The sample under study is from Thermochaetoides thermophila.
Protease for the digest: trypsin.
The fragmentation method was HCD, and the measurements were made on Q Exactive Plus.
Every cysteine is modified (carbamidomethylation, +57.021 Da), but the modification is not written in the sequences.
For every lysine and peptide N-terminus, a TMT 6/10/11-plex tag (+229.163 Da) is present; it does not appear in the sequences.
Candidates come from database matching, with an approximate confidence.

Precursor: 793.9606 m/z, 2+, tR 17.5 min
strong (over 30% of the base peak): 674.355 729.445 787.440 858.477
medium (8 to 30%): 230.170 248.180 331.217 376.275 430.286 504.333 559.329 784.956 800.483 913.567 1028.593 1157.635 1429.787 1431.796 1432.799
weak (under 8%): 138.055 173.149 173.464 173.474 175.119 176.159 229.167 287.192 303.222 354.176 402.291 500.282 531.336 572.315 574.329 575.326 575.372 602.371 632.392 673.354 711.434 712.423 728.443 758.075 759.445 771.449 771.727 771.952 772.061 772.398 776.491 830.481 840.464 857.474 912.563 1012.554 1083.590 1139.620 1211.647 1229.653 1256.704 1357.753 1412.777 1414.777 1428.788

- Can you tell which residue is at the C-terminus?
  K, that is, lysine.

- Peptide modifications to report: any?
  None to report.

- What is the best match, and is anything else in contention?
  TVEDLAPGAQK 99%

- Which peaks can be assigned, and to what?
  230.170: intact tag, 303.222: a1, 331.217: b1, 354.176: PGAQ internal, 376.275: y1, 402.291: a2, 430.286: b2, 504.333: y2, 531.336: a3, 559.329: b3, 575.372: y3, 632.392: y4, 674.355: b4, 712.423: y5-NH3, 729.445: y5, 759.445: a5, 784.956: precursor-H2O^2+, 787.440: b5, 800.483: y6, 830.481: a6, 840.464: b6-H2O, 858.477: b6, 913.567: y7, 1012.554: b8, 1028.593: y8, 1083.590: b9, 1139.620: y9-H2O, 1157.635: y9, 1211.647: b10, 1256.704: y10